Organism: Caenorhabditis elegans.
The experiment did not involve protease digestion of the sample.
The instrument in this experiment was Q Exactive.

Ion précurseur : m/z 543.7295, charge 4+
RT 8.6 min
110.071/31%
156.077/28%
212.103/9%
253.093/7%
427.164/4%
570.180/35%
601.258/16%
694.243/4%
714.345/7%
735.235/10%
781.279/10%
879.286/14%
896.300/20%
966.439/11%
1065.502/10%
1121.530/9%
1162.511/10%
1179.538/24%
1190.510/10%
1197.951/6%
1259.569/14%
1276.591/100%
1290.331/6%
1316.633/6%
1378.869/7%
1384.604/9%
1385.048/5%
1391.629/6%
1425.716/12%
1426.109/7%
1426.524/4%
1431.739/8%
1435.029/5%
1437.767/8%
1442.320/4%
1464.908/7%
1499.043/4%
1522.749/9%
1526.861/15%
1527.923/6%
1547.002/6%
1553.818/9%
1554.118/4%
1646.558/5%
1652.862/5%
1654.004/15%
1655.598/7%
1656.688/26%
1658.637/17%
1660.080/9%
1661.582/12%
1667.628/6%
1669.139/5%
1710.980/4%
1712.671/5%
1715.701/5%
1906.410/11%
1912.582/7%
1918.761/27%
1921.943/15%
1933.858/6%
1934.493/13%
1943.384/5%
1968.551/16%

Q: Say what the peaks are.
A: 156.077 = y1 +H | 601.258 = y5 | 714.345 = y6 +I | 966.439 = y8 +DH | 1065.502 = y9 +V | 1179.538 = y10 +N | 1276.591 = y11 +P | 1391.629 = y12 +D | 570.180 = b5 | 781.279 = b7 +PN | 896.300 = b8 +D | 1162.511 = y10-NH3 | 1259.569 = y11-NH3 | 879.286 = b8-NH3 | 212.103 = PN internal | 253.093 = DH internal | 110.071 = immonium H

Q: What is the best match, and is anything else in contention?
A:
* SDDHDPNDPNVDHIGHNHH (confidence 0.99)

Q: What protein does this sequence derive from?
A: Filaggrin-like (CELE_F40F8.5, H2L2A2), residues 262 to 280.

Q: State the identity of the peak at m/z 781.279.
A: That's b7 at m/z 781.279, in other words the first 7 residues (SDDHDPN), charge 1+.